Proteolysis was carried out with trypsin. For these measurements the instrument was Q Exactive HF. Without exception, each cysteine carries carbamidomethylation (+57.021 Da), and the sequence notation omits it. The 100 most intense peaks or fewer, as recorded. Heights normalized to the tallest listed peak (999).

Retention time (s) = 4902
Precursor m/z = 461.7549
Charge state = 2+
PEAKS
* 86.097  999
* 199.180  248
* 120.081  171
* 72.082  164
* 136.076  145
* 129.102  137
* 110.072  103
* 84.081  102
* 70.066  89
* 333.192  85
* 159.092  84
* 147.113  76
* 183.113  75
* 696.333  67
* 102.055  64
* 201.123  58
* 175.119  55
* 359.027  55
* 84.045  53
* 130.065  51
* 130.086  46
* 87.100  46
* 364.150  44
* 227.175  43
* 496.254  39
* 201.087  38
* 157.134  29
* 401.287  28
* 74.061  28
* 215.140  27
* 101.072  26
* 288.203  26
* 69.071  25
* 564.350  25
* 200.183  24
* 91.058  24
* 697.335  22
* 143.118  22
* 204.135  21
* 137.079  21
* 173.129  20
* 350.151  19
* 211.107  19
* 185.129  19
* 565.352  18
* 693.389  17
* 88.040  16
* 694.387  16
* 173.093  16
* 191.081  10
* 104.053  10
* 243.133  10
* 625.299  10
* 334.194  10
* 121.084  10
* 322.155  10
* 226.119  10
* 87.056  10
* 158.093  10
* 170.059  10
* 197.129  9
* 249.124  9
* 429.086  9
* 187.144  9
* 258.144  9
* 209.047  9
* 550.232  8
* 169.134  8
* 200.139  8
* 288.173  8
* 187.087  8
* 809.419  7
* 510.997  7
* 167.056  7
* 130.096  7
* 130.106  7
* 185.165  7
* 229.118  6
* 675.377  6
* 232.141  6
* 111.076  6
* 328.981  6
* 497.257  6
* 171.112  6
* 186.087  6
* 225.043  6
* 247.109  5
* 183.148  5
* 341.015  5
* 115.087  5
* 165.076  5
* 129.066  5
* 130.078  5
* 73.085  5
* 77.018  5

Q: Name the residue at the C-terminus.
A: Lysine (K)

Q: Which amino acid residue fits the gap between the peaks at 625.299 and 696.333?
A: A difference of 71.034 is observed; it matches alanine (A), residue mass 71.037.

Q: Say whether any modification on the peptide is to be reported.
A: No reportable modification.

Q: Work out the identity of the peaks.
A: y1 +K = 147.113; y2 +W = 333.192; y3 +Y = 496.254; y4 +E = 625.299; y5 +A = 696.333; y6 +I = 809.419; b2 +LI = 227.175; y1-H2O = 129.102; y1-NH3 = 130.086; a2 = 199.180; int IA-CO = 157.134; int AE-CO = 173.093; int IA = 185.129; int AE = 201.087; int YW-CO = 322.155; int YW = 350.151; int AEY = 364.150; int AEYW = 550.232; immonium E-H2O = 84.045; immonium K-NH3 = 84.081; immonium L/I = 86.097; immonium E = 102.055; immonium Y = 136.076; immonium W = 159.092; immonium L/I iso1 = 87.100; immonium Y iso1 = 137.079; a2 iso1 = 200.183; y2 iso1 = 334.194; y3 iso1 = 497.257; y5 iso1 = 697.335

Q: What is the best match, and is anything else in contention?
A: LIAEYWK
P(correct): 99%